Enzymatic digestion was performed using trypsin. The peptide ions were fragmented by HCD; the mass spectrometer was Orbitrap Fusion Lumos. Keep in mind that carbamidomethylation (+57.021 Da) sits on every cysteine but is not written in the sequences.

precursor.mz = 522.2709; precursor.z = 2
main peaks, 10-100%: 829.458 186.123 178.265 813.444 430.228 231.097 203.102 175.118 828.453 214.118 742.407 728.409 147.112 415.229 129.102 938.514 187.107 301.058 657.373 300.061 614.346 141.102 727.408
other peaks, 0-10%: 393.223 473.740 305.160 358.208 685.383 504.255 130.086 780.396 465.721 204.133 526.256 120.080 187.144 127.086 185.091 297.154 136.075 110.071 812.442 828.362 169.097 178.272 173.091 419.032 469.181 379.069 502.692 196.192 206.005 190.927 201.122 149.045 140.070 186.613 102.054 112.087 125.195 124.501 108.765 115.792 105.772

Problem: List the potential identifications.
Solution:
* TEAGAALPEGK	99%

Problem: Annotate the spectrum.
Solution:
102.05: immonium E
129.10: y1-H2O
130.09: y1-NH3
147.11: y1
186.12: y2-H2O
187.11: y2-NH3
203.10: a2
204.13: y2
231.10: b2
430.23: y4
614.35: y6
685.38: y7
742.41: y8
813.44: y9
Probably mixed in: NVTAIQGPGGK/2 at m/z 521.29, with b2 214.12, y4 358.21, y5 415.23, y8 727.41, y9 828.45